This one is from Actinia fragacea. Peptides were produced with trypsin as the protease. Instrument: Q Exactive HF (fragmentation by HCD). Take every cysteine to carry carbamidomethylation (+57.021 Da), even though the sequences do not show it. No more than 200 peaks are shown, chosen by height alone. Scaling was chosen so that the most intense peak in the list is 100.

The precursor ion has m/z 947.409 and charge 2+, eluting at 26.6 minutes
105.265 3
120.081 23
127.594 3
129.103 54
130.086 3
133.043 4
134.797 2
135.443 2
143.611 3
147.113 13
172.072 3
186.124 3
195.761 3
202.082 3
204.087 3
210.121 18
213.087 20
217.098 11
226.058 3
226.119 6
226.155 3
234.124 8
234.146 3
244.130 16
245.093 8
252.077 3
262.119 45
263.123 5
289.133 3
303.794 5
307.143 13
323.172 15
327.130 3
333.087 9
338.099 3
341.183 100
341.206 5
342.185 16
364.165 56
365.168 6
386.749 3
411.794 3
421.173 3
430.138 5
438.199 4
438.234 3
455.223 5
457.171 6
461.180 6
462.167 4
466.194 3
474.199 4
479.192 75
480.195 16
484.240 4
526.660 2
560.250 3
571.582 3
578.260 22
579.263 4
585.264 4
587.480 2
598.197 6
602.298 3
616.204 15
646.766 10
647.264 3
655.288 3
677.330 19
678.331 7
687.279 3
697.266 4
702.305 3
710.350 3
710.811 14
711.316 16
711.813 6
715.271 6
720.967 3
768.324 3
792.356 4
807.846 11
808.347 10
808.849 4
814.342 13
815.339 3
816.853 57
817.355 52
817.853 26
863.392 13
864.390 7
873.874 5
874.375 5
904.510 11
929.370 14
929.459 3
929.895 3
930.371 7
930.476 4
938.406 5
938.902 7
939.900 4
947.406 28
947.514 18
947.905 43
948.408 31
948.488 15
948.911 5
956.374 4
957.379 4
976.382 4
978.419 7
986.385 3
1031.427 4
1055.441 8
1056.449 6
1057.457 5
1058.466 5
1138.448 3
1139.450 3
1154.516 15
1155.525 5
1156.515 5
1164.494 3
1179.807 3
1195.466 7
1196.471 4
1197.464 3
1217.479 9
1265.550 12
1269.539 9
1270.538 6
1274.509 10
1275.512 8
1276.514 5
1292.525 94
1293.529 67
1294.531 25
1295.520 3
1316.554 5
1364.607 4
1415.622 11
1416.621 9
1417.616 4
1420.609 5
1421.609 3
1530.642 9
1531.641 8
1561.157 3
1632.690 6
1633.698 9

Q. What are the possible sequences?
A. FNPDKPGCDADVVN[Deamidated]GCK
Assignment confidence: very strong
Also possible: none

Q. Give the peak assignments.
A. immonium F at 120.08, y1-H2O at 129.10, y1-NH3 at 130.09, immonium C(cam) at 133.04, y1 at 147.11, int PD at 213.09, int KP at 226.16, a2 at 234.12, int DK at 244.13, b2-NH3 at 245.09, b2 at 262.12, b2 M+1 at 263.12, y2-H2O at 289.13, y2 at 307.14, int NPD at 327.13, int GCD at 333.09, int PDK at 341.18, int PDK M+1 at 342.19, y3 at 364.17, y3 M+1 at 365.17, int PGCD at 430.14, int PDKP at 438.23, int NPDK at 455.22, b4-NH3 at 457.17, y4-H2O at 461.18, y4-NH3 at 462.17, b4 at 474.20, y4 at 479.19, y4 M+1 at 480.20, y5 at 578.26, y5 M+1 at 579.26, b5-NH3 at 585.26, b5 at 602.30, int PGCDAD at 616.20, y12²⁺ at 646.77, y12²⁺ M+1 at 647.26, int PDKPGC at 655.29, y6 at 677.33, y6 M+1 at 678.33, y13-NH3²⁺ at 702.31, y13²⁺ at 710.81, y13²⁺ M+1 at 711.32, y13²⁺ M+2 at 711.81, y14²⁺ at 768.32, y7 at 792.36, y15-H2O²⁺ at 807.85, y15-H2O²⁺ M+1 at 808.35, y15-H2O²⁺ M+2 at 808.85, y15²⁺ at 816.85, y15²⁺ M+1 at 817.36, y15²⁺ M+2 at 817.85, y8 at 863.39, y8 M+1 at 864.39, y16²⁺ at 873.87, y16²⁺ M+1 at 874.38, precursor-H2O²⁺ at 938.41, precursor-NH3²⁺ at 938.90, precursor²⁺ at 947.41, precursor²⁺ M+1 at 947.91, precursor²⁺ M+2 at 948.41, precursor²⁺ M+3 at 948.91, y9 at 978.42, b9 at 1031.43, y10 at 1138.45, y10 M+1 at 1139.45, y11 at 1195.47, y11 M+1 at 1196.47, y11 M+2 at 1197.46, b11 at 1217.48, y12-H2O at 1274.51, y12-H2O M+1 at 1275.51, y12-H2O M+2 at 1276.51, y12 at 1292.53, y12 M+1 at 1293.53, y12 M+2 at 1294.53, b12 at 1316.55, b13 at 1415.62, b13 M+1 at 1416.62, b13 M+2 at 1417.62, y13 at 1420.61, y13 M+1 at 1421.61, b14 at 1530.64, b14 M+1 at 1531.64, y15 at 1632.69, y15 M+1 at 1633.70

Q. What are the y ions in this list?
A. y1, y2, y3, y4, y5, y6, y7, y8, y9, y10, y11, y12, y13, y14, y15 and y16.

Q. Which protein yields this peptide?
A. Uncharacterized protein LOC116295164 (LOC116295164, A0A6P8I1K6, Actinia tenebrosa), residues 68 to 84.

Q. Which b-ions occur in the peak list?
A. b2, b4, b5, b9, b11, b12, b13 and b14.

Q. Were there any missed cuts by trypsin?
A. Zero.